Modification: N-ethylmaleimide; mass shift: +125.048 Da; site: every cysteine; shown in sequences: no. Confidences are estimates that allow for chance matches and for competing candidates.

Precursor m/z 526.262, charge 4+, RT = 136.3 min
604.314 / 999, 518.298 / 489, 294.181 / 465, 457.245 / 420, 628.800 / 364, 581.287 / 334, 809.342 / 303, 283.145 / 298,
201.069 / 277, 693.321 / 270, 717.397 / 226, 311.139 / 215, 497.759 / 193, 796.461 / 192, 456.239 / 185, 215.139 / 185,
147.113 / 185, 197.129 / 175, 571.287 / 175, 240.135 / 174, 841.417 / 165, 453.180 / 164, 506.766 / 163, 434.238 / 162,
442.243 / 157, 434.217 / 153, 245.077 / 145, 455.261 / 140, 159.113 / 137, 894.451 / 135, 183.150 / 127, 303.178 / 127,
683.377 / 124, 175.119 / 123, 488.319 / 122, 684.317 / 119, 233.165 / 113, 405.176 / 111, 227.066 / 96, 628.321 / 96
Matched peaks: y1 147.113 | y2 294.181 | y3 457.245 | y4 604.314 | y5 717.397 | b5 628.321 | b8(2+) 456.239 | b9(2+) 506.766 | b10(2+) 571.287 | b11(2+) 628.800 | b12(2+) 693.321 | b8-17 894.451 | b9-18(2+) 497.759 | b12-18(2+) 684.317 | ED-18 internal 227.066 | ED internal 245.077 | FY-28 internal 283.145 | FY internal 311.139
Peptide candidates:
1. KFQHSPSVTEDEIFYFK (prob. 99%)
Modifications: none; Monoisotopic mass: 2101.0157 Da; Intensity explained: 54%; Bonds covered: 10 of 16; Neutral mass: 2101.019 Da

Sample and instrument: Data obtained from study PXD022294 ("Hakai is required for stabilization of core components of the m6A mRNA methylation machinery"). The biological material was derived from Drosophila melanogaster. Recorded for this sample: strain: S2R+; material: cells; genotype: control knockdown (lacZ dsRNA). Enzyme used for proteolysis: trypsin. Fragment spectra were generated by HCD and measured on Q Exactive Plus.